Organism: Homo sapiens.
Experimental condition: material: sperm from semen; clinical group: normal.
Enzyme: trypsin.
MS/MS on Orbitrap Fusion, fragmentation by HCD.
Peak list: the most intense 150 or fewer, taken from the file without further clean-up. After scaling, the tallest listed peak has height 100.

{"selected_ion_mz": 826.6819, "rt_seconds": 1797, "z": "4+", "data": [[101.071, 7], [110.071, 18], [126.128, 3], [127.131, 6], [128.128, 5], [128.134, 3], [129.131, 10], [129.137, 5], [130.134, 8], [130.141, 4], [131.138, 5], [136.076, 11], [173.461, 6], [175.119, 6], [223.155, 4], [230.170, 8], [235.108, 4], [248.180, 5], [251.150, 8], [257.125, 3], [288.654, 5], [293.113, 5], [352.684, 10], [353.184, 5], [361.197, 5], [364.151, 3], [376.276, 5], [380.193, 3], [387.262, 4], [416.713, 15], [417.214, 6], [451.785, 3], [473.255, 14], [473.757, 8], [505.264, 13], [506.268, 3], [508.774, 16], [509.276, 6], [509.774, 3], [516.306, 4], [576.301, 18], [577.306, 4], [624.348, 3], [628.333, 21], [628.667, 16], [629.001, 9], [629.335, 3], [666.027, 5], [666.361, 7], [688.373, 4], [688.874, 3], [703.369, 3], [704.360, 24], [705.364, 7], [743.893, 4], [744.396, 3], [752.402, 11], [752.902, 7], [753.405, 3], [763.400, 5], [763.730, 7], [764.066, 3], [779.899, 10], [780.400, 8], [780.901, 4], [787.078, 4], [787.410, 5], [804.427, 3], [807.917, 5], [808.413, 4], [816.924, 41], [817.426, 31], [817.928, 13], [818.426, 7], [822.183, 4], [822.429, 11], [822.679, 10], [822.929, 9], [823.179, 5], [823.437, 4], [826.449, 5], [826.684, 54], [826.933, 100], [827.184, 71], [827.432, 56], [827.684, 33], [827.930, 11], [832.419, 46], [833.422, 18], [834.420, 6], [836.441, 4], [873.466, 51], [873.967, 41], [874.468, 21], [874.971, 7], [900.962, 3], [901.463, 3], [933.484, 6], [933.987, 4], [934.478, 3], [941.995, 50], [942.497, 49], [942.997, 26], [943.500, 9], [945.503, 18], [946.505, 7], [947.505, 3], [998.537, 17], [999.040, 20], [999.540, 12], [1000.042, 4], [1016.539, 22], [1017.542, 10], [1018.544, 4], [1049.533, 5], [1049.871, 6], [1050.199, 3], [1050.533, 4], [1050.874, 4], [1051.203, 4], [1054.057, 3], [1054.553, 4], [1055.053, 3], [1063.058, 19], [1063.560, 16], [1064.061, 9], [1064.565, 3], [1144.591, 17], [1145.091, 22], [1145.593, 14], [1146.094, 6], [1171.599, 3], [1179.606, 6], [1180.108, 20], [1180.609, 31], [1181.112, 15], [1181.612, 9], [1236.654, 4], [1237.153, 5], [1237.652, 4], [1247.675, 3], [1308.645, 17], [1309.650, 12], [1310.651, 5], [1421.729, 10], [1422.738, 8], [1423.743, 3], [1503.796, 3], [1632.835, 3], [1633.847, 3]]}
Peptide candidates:
1. (tmt)-SGMAQQIAYEIHLEQQSEEELQK(tmt)R - 0.99
Precursor mass error: +0.4 ppm
Share of listed intensity explained: 89%
Bond coverage: 18 of 23
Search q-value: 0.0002
Protein: Ral GTPase-activating protein subunit beta (RALGAPB, Q86X10)
Position in protein: 1064-1087
Taxon: Homo sapiens
Precursor neutral mass: 3302.698 Da
Peak labels: 826.933 prec++++ M+1, 827.184 prec++++ M+2, 827.432 prec++++ M+3, 826.684 prec++++, 873.466 y12++, 941.995 y13++, 942.497 y13++ M+1, 832.419 b6, 873.967 y12++ M+1, 816.924 y11++, 817.426 y11++ M+1, 1180.609 y17++ M+1, 942.997 y13++ M+2, 704.360 b5, 1016.539 b8, 1145.091 y16++ M+1, 628.333 y13+++, 874.468 y12++ M+2, 1180.108 y17++, 999.040 y14++ M+1, 1063.058 y15++, 833.422 b6 M+1, 576.301 b4, 110.071 imm. H, 945.503 b7, 1308.645 b10, 998.537 y14++, 1144.591 y16++, 1063.560 y15++ M+1, 628.667 y13+++ M+1, 1181.112 y17++ M+2, 1145.593 y16++ M+2, 505.264 b3, 817.928 y11++ M+2, 999.540 y14++ M+2, 1309.650 b10 M+1, 822.429 prec-NH3++++, 752.402 y10++, 136.076 imm. Y, 1421.729 b11, 1017.542 b8 M+1, 822.679 prec-NH3++++ M+1, 129.131 reporter ion, 779.899 b12++, 1064.061 y15++ M+2, 1181.612 y17++ M+3, 943.500 y13++ M+3, 822.929 prec-NH3++++ M+2, 629.001 y13+++ M+2, 130.134 reporter ion, 251.150 int(IH), 230.170 cleaved tag, 1422.738 b11 M+1, 780.400 b12++ M+1, 752.902 y10++ M+1, 666.361 y14+++ M+1, 946.505 b7 M+1, 101.071 imm. Q, 705.364 b5 M+1, 763.730 y16+++ M+1, 818.426 y11++ M+3, 874.971 y12++ M+3, 933.484 y13-NH3++, 127.131 reporter ion, 1146.094 y16++ M+3, 1179.606 b9, 175.119 y1, 834.420 b6 M+2, 131.138 reporter ion, 1310.651 b10 M+2, 129.137 reporter ion, 293.113 int(YE), 1237.153 y18++ M+1, 787.410 y17+++ M+1, 763.400 y16+++, 823.179 prec-NH3++++ M+3, 128.128 reporter ion, 666.027 y14+++, 807.917 y11-H2O++, 516.306 y6++, 1054.553 y15-NH3++, 1237.652 y18++ M+2, 130.141 reporter ion, 1000.042 y14++ M+3, 780.901 b12++ M+2, 1236.654 y18++, 743.893 y10-NH3++, 1018.544 b8 M+2, 822.183 prec-H2O++++, 235.108 int(AY), 577.306 b4 M+1, 808.413 y11-H2O++ M+1, 688.373 y9++, 787.078 y17+++, 387.262 y4++, 933.987 y13-NH3++ M+1, 223.155 int(IH-CO), 836.441 b13++, 1247.675 y8, 629.335 y13+++ M+3, 1632.835 y11, 688.874 y9++ M+1, 1423.743 b11 M+2, 506.268 b3 M+1, 1054.057 y15-H2O++, 624.348 y8++, 900.962 b14++, 364.151 int(AYE), 128.134 reporter ion, 1055.053 y15-NH3++ M+1, 744.396 y10-NH3++ M+1, 753.405 y10++ M+2, 804.427 a6, 1633.847 y11 M+1, 901.463 b14++ M+1, 1503.796 y10, 451.785 y5++, 257.125 int(QQ), 947.505 b7 M+2, 380.193 int(EIH), 1064.565 y15++ M+3, 764.066 y16+++ M+2, 1171.599 y17-NH3++, 126.128 reporter ion